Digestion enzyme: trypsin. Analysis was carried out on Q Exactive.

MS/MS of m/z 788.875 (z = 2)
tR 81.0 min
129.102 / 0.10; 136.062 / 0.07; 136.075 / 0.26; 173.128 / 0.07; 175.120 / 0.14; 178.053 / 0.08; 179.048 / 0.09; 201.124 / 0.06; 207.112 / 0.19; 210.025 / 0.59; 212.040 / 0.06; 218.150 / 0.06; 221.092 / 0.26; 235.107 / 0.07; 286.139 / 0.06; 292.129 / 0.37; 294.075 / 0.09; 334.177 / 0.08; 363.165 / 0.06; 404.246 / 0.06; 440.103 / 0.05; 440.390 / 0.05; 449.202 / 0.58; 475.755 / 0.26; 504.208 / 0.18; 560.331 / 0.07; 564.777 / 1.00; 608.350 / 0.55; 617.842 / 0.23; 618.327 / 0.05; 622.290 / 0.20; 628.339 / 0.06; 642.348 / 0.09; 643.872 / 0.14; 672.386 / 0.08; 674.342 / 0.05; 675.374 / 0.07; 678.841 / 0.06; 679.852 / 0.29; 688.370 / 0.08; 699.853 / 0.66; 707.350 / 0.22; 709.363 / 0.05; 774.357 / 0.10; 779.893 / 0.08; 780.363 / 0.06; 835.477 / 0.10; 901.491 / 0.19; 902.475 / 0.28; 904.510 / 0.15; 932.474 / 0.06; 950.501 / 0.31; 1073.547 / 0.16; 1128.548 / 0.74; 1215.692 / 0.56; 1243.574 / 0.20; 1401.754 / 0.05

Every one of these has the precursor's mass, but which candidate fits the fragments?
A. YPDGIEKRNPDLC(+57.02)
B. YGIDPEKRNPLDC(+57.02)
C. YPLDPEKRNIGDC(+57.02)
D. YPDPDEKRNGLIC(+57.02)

B, i.e. YGIDPEKRNPLDC(+57.02). Matched ions (b and y): 7 for A, 16 for B, 5 for C and 4 for D.

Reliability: firm, 99%
Marked peaks: y9^2+ 564.777; y9 1128.548; b12^2+ 699.853; b4 449.202; imm Y 136.075; b2 221.092; y12^2+ 707.350; y10^2+ 622.290; y10 1243.574; y4 504.208; b9 1073.547; y6 774.357; b11^2+ 642.348; y1 179.048; y2 294.075; b3 334.177; internal GID 286.139; y11^2+ 678.841; p-NH3^2+ 780.363